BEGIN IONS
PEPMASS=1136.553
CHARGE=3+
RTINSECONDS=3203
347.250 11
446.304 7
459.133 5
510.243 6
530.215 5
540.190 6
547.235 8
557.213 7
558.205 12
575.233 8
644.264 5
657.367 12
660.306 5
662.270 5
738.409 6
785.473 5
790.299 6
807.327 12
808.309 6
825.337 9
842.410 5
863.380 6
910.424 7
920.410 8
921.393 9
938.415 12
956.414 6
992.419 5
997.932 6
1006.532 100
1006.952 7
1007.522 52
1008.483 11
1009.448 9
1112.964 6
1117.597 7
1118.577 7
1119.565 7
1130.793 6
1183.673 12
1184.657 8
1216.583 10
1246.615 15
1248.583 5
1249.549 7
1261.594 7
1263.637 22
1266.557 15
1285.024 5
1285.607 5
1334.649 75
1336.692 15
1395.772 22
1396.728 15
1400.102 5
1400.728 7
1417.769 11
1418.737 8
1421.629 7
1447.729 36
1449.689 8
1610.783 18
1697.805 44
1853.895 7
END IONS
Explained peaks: -
Possible identities: unknown
Observed mass: 3406.637 Da

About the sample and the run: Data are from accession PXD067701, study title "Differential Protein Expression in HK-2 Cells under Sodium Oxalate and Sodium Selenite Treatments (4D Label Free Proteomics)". The sample was prepared from Homo sapiens. Recorded for this sample: strain: HK-2; material: cells. Enzyme: trypsin. Instrument: Q Exactive, HCD.